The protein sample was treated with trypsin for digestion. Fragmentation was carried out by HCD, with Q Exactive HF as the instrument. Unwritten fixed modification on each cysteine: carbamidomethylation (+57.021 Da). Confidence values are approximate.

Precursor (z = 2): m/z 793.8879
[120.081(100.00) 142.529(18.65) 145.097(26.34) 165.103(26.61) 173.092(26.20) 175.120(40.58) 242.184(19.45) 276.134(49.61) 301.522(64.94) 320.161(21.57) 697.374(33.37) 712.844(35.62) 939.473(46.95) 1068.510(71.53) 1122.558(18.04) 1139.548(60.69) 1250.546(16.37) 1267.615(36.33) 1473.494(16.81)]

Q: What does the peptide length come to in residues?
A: The peptide is 15 residues long.

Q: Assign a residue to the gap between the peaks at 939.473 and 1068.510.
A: The peaks are 129.037 apart, matching glutamate (E) with residue mass 129.043.

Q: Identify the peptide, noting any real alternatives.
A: TAFQAEQNGTGHAVR
Conf.: 0.99

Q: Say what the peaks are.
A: 175.120 (y1), 697.374 (y7), 939.473 (y9), 1068.510 (y10), 1139.548 (y11), 1267.615 (y12), 173.092 (b2), 320.161 (b3), 145.097 (a2), 276.134 (int FQ), 120.081 (imm(F))

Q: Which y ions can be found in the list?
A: y1, y7, y9, y10, y11 and y12.

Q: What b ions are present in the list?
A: b2 and b3.

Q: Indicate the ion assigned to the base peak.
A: Identity of m/z 120.081: imm(F) - the immonium ion of phenylalanine.

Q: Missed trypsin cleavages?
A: None.